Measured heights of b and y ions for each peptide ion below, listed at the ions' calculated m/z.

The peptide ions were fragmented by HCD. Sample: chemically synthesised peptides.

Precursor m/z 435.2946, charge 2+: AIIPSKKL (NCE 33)
{"mz": 132.102, "int": 2} = y1
{"mz": 185.128, "int": 63} = b2
{"mz": 260.197, "int": 18} = y2
{"mz": 286.692, "int": 23} = y5(2+)
{"mz": 298.213, "int": 4} = b3
{"mz": 343.234, "int": 9} = y6(2+)
{"mz": 388.292, "int": 12} = y3
{"mz": 475.324, "int": 10} = y4
{"mz": 572.377, "int": 100} = y5
{"mz": 685.461, "int": 22} = y6

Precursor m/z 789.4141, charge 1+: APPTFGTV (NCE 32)
{"mz": 169.097, "int": 40} = b2
{"mz": 219.134, "int": 11} = y2
{"mz": 266.150, "int": 8} = b3
{"mz": 367.198, "int": 28} = b4
{"mz": 423.224, "int": 12} = y4
{"mz": 514.266, "int": 15} = b5
{"mz": 571.287, "int": 11} = b6
{"mz": 621.324, "int": 100} = y6
{"mz": 672.335, "int": 13} = b7
{"mz": 718.377, "int": 32} = y7

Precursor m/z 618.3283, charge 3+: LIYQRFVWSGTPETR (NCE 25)
{"mz": 227.175, "int": 21} = b2
{"mz": 251.635, "int": 9} = y4(2+)
{"mz": 276.167, "int": 6} = y2
{"mz": 302.158, "int": 2} = y5(2+)
{"mz": 390.239, "int": 2} = b3
{"mz": 411.237, "int": 4} = b6(2+)
{"mz": 460.771, "int": 3} = b7(2+)
{"mz": 467.225, "int": 4} = y8(2+)
{"mz": 502.262, "int": 23} = y4
{"mz": 553.811, "int": 4} = b8(2+)
{"mz": 597.327, "int": 3} = b9(2+)
{"mz": 603.310, "int": 4} = y5
{"mz": 660.331, "int": 18} = y6
{"mz": 668.344, "int": 3} = y11(2+)
{"mz": 674.398, "int": 2} = b5
{"mz": 732.373, "int": 8} = y12(2+)
{"mz": 747.363, "int": 22} = y7
{"mz": 813.905, "int": 100} = y13(2+)
{"mz": 821.467, "int": 4} = b6
{"mz": 870.447, "int": 8} = y14(2+)
{"mz": 920.535, "int": 14} = b7
{"mz": 933.442, "int": 14} = y8
{"mz": 1106.615, "int": 2} = b8

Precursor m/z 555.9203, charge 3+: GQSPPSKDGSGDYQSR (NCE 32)
{"mz": 175.119, "int": 3} = y1
{"mz": 186.087, "int": 36} = b2
{"mz": 262.151, "int": 5} = y2
{"mz": 273.119, "int": 13} = b3
{"mz": 277.140, "int": 2} = y4(2+)
{"mz": 390.210, "int": 6} = y3
{"mz": 553.273, "int": 19} = y4
{"mz": 556.752, "int": 9} = y10(2+)
{"mz": 600.268, "int": 11} = y11(2+)
{"mz": 648.794, "int": 64} = y12(2+)
{"mz": 668.300, "int": 4} = y5
{"mz": 697.321, "int": 100} = y13(2+)
{"mz": 725.321, "int": 10} = y6
{"mz": 740.837, "int": 29} = y14(2+)
{"mz": 812.353, "int": 4} = y7
{"mz": 869.375, "int": 21} = y8
{"mz": 984.402, "int": 20} = y9
{"mz": 1112.497, "int": 3} = y10
{"mz": 1113.481, "int": 2} = b12
{"mz": 1199.529, "int": 6} = y11
{"mz": 1296.582, "int": 15} = y12

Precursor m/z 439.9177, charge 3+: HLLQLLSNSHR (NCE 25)
{"mz": 175.119, "int": 5} = y1
{"mz": 200.109, "int": 1} = y3(2+)
{"mz": 246.650, "int": 13} = b4(2+)
{"mz": 251.150, "int": 11} = b2
{"mz": 257.130, "int": 3} = y4(2+)
{"mz": 300.646, "int": 13} = y5(2+)
{"mz": 303.192, "int": 6} = b5(2+)
{"mz": 312.178, "int": 4} = y2
{"mz": 357.188, "int": 8} = y6(2+)
{"mz": 359.734, "int": 3} = b6(2+)
{"mz": 364.234, "int": 5} = b3
{"mz": 399.210, "int": 10} = y3
{"mz": 403.250, "int": 5} = b7(2+)
{"mz": 413.730, "int": 2} = y7(2+)
{"mz": 492.293, "int": 49} = b4
{"mz": 513.253, "int": 21} = y4
{"mz": 534.301, "int": 5} = y9(2+)
{"mz": 590.844, "int": 3} = y10(2+)
{"mz": 600.285, "int": 100} = y5
{"mz": 605.377, "int": 73} = b5
{"mz": 713.369, "int": 19} = y6
{"mz": 718.461, "int": 6} = b6
{"mz": 805.493, "int": 1} = b7
{"mz": 826.453, "int": 5} = y7

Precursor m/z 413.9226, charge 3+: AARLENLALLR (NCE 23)
{"mz": 143.081, "int": 1} = b2
{"mz": 175.119, "int": 7} = y1
{"mz": 201.147, "int": 6} = y3(2+)
{"mz": 236.666, "int": 5} = y4(2+)
{"mz": 271.158, "int": 2} = b5(2+)
{"mz": 288.203, "int": 26} = y2
{"mz": 293.208, "int": 4} = y5(2+)
{"mz": 299.183, "int": 2} = b3
{"mz": 328.180, "int": 16} = b6(2+)
{"mz": 384.722, "int": 20} = b7(2+)
{"mz": 401.287, "int": 100} = y3
{"mz": 412.267, "int": 1} = b4
{"mz": 420.240, "int": 4} = b8(2+)
{"mz": 472.324, "int": 91} = y4
{"mz": 541.309, "int": 10} = b5
{"mz": 549.343, "int": 3} = y9(2+)
{"mz": 584.862, "int": 3} = y10(2+)
{"mz": 585.408, "int": 6} = y5
{"mz": 655.352, "int": 48} = b6
{"mz": 699.451, "int": 2} = y6
{"mz": 768.436, "int": 14} = b7
{"mz": 839.473, "int": 4} = b8

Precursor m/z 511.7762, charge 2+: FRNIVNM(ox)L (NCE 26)
{"mz": 132.102, "int": 9} = y1
{"mz": 279.137, "int": 38} = y2
{"mz": 304.177, "int": 6} = b2
{"mz": 315.690, "int": 3} = b5(2+)
{"mz": 372.711, "int": 32} = b6(2+)
{"mz": 393.180, "int": 44} = y3
{"mz": 418.220, "int": 5} = b3
{"mz": 446.229, "int": 83} = b7(2+)
{"mz": 492.249, "int": 8} = y4
{"mz": 531.304, "int": 32} = b4
{"mz": 630.372, "int": 100} = b5
{"mz": 744.415, "int": 80} = b6
{"mz": 891.451, "int": 27} = b7

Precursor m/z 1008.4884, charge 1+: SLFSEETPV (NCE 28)
{"mz": 201.123, "int": 31} = b2
{"mz": 215.139, "int": 100} = y2
{"mz": 316.187, "int": 50} = y3
{"mz": 348.192, "int": 45} = b3
{"mz": 435.224, "int": 26} = b4
{"mz": 445.229, "int": 3} = y4
{"mz": 564.266, "int": 28} = b5
{"mz": 693.309, "int": 44} = b6
{"mz": 794.357, "int": 79} = b7

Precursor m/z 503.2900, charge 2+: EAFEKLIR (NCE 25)
{"mz": 175.119, "int": 21} = y1
{"mz": 201.087, "int": 24} = b2
{"mz": 265.195, "int": 2} = y4(2+)
{"mz": 288.203, "int": 18} = y2
{"mz": 329.716, "int": 4} = y5(2+)
{"mz": 348.155, "int": 10} = b3
{"mz": 401.287, "int": 38} = y3
{"mz": 403.250, "int": 100} = y6(2+)
{"mz": 438.769, "int": 54} = y7(2+)
{"mz": 477.198, "int": 7} = b4
{"mz": 529.382, "int": 53} = y4
{"mz": 605.293, "int": 1} = b5
{"mz": 658.425, "int": 49} = y5
{"mz": 718.377, "int": 6} = b6
{"mz": 805.493, "int": 48} = y6
{"mz": 831.461, "int": 6} = b7
{"mz": 876.530, "int": 2} = y7